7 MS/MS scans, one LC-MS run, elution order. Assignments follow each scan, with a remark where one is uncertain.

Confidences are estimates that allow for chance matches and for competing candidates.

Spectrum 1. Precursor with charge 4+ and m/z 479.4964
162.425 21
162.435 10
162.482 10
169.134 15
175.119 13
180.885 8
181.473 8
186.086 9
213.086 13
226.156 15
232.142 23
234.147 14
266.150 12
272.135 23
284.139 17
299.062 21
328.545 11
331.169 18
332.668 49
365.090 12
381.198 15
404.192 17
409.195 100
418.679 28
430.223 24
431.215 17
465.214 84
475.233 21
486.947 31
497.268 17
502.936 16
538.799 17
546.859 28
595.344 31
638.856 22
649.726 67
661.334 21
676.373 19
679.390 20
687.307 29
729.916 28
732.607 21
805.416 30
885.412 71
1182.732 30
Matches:
1. RDHPWIPKPTPDAPC[Carbamidomethyl]K (confidence 90%)
Error: -0.3 ppm
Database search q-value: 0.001
Observed mass: 1913.956 Da
Ion assignments:
y(3): 404.19
y(4): 475.23
y(6): 687.31
y(8): 885.41
y(13)(3+): 502.94
b(2): 272.14
b(3): 409.20
b(6): 805.42
a(3): 381.20

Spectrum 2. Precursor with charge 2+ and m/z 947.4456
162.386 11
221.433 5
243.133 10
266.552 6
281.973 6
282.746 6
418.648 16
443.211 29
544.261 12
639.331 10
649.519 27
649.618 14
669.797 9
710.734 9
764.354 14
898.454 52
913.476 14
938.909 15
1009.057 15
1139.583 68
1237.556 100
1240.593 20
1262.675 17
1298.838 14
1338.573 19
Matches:
1. IEEALTPESSPSKS[Phospho]PNK (confidence 50%)
2. IEEALTPESSPS[Phospho]KSPNK (confidence 15%)
3. IEEALTPESS[Phospho]PSKSPNK (confidence 15%)
4. IEEALTPES[Phospho]SPSKSPNK (confidence 5%)
The fragments leave the site open.
Observed mass: 1892.877 Da
Ion assignments, assuming the first:
y(11): 1237.56
y(12): 1338.57
y(12)(2+): 669.80
b(2): 243.13
b(4): 443.21
y(9)-H3PO4: 913.48
y(12)-H3PO4: 1240.59
b(6)-H2O: 639.33
precursor-H3PO4(2+): 898.45

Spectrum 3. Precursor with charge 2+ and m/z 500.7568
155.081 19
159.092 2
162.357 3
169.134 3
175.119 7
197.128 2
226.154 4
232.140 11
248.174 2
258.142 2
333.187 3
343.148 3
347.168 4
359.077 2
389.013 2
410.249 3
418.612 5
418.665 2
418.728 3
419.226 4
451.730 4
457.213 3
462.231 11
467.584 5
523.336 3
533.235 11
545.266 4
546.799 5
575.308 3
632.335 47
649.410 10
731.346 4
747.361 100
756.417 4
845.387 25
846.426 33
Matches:
1. GPVDGLESAR (confidence 99%)
Error: +0.5 ppm
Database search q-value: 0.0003
Observed mass: 999.499 Da
Ion assignments:
y(1): 175.12
y(3): 333.19
y(4): 462.23
y(5): 575.31
y(6): 632.34
y(7): 747.36
y(8): 846.43
b(2): 155.08
a(3): 226.15
internal PV-CO: 169.13
internal PV: 197.13

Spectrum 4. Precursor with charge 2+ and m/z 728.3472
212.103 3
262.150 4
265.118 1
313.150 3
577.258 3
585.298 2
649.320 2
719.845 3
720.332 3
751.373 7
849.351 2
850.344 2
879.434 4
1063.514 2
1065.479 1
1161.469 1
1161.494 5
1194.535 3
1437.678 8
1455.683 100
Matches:
1. RPYFTVDEGESR (confidence 60%)
Observed mass: 1454.680 Da
Ion assignments:
y(2): 262.15
y(5): 577.26
b(7): 879.43
b(10): 1194.54
precursor-NH3(2+): 719.85
precursor: 1455.68

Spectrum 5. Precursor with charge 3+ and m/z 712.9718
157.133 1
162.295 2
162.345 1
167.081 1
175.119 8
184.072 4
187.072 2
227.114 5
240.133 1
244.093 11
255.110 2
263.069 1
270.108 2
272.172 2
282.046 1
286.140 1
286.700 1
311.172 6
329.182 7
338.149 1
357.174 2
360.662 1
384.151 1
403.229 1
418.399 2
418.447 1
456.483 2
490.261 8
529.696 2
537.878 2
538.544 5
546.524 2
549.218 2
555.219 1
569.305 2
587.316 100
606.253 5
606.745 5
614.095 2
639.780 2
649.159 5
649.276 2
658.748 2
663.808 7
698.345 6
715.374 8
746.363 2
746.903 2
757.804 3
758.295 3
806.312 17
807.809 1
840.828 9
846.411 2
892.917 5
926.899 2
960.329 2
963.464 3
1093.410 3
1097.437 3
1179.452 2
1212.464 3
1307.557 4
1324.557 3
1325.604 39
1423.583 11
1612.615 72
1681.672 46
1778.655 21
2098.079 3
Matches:
1. GGS[Phospho]AEC[Carbamidomethyl]LHTNSDLQPSLDR (confidence 95%)
Error: -0.3 ppm
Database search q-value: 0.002
Observed mass: 2135.894 Da
Ion assignments:
y(1): 175.12
y(3): 403.23
y(4): 490.26
y(5): 587.32
y(6): 715.37
y(15)(2+): 892.92
b(3): 282.05
y(5)-H2O: 569.31
y(6)-NH3: 698.35
b(3)-H3PO4: 184.07
b(4)-H3PO4: 255.11
b(5)-H3PO4: 384.15
b(13)-H3PO4: 1324.56
internal DLQ: 357.17

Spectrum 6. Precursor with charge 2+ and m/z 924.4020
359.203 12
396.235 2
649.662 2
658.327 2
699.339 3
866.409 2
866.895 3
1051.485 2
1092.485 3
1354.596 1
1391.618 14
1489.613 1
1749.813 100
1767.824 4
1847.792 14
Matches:
1. RGLS[Phospho]FDYTEPQDPSR (confidence 90%)
Error: +0.4 ppm
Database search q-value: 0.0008
Observed mass: 1846.789 Da
Ion assignments:
y(3): 359.20
y(6): 699.34
y(9): 1092.49
y(11): 1354.60
b(12): 1489.61
b(4)-H3PO4: 396.24
b(6)-H3PO4: 658.33
b(9)-H3PO4: 1051.49
b(12)-H3PO4: 1391.62
precursor: 1847.79

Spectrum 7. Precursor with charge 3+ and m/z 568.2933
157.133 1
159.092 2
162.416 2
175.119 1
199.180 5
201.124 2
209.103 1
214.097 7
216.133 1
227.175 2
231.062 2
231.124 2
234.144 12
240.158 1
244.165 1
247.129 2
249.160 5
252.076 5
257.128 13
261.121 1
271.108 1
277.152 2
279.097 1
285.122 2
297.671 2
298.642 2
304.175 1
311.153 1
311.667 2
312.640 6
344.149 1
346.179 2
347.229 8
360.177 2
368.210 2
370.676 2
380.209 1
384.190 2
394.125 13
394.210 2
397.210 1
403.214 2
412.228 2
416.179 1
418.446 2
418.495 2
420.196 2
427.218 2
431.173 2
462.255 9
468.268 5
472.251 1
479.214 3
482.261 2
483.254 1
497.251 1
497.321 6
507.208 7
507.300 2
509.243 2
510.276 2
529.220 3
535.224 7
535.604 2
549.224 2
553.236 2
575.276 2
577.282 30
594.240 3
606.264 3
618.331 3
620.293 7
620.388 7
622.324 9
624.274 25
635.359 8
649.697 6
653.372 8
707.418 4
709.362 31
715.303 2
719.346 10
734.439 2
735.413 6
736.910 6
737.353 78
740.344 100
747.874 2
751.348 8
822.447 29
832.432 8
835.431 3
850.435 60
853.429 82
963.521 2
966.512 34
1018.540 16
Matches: no reliable match
Observed mass: 1701.858 Da

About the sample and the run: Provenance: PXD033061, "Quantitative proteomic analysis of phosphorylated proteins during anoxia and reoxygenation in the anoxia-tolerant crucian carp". Sampled organism(s): Carassius carassius. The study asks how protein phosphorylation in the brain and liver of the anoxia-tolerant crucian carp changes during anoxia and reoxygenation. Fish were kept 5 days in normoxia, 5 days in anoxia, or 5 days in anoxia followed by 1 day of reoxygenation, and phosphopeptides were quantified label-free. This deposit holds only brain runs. Conditions of this sample: material: brain; extract: phosphopeptides (TiO2 enrichment). Peptides were produced with trypsin as the protease. Data were collected on Q Exactive.